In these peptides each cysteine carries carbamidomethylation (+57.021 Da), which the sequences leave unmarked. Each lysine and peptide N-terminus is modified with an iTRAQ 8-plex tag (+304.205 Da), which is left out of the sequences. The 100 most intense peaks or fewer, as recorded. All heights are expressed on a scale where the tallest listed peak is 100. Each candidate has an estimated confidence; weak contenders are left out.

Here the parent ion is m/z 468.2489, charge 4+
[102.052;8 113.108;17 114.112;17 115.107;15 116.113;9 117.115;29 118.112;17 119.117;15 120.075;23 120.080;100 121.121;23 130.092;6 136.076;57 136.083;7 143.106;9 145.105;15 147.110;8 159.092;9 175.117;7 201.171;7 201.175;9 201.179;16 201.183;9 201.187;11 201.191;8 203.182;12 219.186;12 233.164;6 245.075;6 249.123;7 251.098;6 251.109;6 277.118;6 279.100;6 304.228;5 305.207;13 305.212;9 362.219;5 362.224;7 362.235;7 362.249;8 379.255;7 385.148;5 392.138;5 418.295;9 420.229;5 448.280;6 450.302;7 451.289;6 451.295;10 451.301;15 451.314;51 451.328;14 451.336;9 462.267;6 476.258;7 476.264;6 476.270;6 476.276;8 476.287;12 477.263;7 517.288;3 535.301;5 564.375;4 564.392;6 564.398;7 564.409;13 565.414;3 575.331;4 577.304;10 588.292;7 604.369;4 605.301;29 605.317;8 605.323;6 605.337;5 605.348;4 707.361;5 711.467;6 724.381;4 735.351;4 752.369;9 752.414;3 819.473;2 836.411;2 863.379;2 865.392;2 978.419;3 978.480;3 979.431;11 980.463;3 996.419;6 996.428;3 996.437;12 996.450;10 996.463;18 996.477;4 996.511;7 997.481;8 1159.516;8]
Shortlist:
1. GNEFEDYFLK [99%]
Intensity explained: 38%
Neutral mass: 1868.966 Da
Identified fragments:
m/z 102.052: imm E
m/z 113.108: reporter
m/z 114.112: reporter
m/z 115.107: reporter
m/z 116.113: reporter
m/z 117.115: reporter
m/z 118.112: reporter
m/z 119.117: reporter
m/z 121.121: reporter
m/z 136.076: imm Y
m/z 305.212: tag ion
m/z 362.235: b(1)
m/z 392.138: FED internal
m/z 448.280: a(2)
m/z 451.314: y(1)
m/z 476.276: b(2)
m/z 564.398: y(2)
m/z 588.292: b(3)-NH3
m/z 605.317: b(3)
m/z 711.467: y(3)
m/z 724.381: a(4)
m/z 735.351: b(4)-NH3
m/z 752.369: b(4)
m/z 979.431: b(6)-NH3
m/z 996.463: b(6)
m/z 997.481: b(6) M+1
m/z 1159.516: b(7)

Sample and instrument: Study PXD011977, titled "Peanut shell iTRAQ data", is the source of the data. Species: Arachis hypogaea. Sample details: run type: fraction series; material: shell; extract: high-pH reversed-phase peptide fraction; itraq channels: mixed treatment conditions. The digest was prepared with trypsin. Acquisition instrument: TripleTOF 5600.